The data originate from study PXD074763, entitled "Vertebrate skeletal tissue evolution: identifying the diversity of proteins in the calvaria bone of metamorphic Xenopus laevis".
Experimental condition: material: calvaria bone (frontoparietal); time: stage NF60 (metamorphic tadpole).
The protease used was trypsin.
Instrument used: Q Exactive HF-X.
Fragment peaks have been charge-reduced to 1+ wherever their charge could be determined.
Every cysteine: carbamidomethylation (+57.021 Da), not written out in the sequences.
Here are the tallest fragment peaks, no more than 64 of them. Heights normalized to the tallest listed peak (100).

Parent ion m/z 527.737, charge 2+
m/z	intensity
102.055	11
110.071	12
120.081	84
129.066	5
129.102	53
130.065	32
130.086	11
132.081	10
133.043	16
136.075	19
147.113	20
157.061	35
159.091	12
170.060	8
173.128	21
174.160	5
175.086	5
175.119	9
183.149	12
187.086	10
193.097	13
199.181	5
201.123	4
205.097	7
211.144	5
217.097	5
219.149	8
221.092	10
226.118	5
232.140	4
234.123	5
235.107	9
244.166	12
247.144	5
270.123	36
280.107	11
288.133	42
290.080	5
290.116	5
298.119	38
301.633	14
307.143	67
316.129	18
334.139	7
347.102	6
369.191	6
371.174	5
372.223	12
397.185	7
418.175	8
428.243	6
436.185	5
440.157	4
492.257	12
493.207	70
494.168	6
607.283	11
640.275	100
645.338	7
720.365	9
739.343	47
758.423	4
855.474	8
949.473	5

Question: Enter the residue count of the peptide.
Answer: 8 residues.

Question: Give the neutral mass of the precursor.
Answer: 1053.459 Da. Working: subtract the proton mass 1.00728 from the m/z, then multiply by 2.

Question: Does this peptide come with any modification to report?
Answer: Negative.

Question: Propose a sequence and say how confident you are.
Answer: EWVFGECK
Certainty: 99%
Other contenders: none found

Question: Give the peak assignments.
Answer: 640.275 [y5+], 120.081 [imm F], 493.207 [y4+], 307.143 [y2+], 129.102 [y1-H2O+], 739.343 [y6+], 288.133 [a2+], 298.119 [b2-H2O+], 147.113 [y1+], 316.129 [b2+], 133.043 [imm C(cam)], 159.091 [imm W], 102.055 [a1+], 130.086 [y1-NH3+], 418.175 [y3-H2O+], 219.149 [internal VF-CO], 397.185 [b3-H2O+], 205.097 [internal FG], 334.139 [internal FGE], 494.168 [internal FGEC], 347.102 [internal GEC], 290.116 [y2-NH3+], 290.080 [internal EC], 247.144 [internal VF], 436.185 [y3+]

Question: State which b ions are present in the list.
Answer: b2.

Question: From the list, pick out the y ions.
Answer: y1, y2, y3, y4, y5 and y6.

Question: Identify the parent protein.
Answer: Cystatin domain-containing protein (XELAEV_18029648mg, A0A974HHY9), residues 119 to 126; it is shared, with other genes numbering 6.